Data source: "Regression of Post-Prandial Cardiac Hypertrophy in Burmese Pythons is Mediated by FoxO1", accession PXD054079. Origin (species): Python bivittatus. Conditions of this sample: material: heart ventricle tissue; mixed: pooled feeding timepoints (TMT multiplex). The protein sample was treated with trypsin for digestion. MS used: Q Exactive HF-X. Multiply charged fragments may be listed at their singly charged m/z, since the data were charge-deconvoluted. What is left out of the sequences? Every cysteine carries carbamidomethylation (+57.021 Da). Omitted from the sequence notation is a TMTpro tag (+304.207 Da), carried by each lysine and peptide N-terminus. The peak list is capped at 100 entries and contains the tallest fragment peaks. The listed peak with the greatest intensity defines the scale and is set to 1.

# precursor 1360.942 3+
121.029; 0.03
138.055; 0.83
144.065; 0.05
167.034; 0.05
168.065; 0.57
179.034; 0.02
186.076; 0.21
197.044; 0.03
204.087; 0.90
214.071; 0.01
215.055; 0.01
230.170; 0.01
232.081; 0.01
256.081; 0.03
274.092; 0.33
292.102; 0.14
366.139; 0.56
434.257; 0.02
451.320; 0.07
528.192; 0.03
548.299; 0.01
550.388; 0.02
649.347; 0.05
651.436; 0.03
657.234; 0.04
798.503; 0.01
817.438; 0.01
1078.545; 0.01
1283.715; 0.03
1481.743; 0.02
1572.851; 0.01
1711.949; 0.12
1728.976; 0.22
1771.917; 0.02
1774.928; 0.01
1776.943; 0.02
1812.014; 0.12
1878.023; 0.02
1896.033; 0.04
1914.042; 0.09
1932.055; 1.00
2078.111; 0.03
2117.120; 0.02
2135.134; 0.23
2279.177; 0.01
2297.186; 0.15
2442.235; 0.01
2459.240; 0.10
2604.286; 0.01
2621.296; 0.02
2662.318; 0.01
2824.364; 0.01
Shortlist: {"ENTPAN(+2350.83)FTVK at M+1": "very likely, 90%"}
Mods: an N-glycan of composition HexNAc4Hex5Fuc1NeuAc2 on N6 | Chemical formula: C155[13C]14H273N21[15N]4O88 | Calculated monoisotopic mass: 4078.8007 Da | Neutral mass: 4079.804 Da (M+1 peak) | Stretches of unproven order: P4-A5
Interpreted peaks:
  1932.055 Y1
  204.087 HexNAc oxonium
  138.055 HexNAc fragment oxonium
  168.065 HexNAc-2H2O oxonium
  366.139 HexHexNAc oxonium
  274.092 NeuAc-H2O oxonium
  2135.134 Y2
  1728.976 Y0
  186.076 HexNAc-H2O oxonium
  2297.186 Y3
  292.102 NeuAc oxonium
  2459.240 Y4
  451.320 y1
  144.065 HexNAc fragment oxonium
  649.347 b3
  657.234 HexHexNAcNeuAc oxonium
  651.436 y3
  2078.111 Y1+Fuc
  528.192 Hex2HexNAc oxonium
  2621.296 Y5
  550.388 y2
  434.257 b1
  798.503 y4
  1078.545 b7
  548.299 b2
  817.438 b5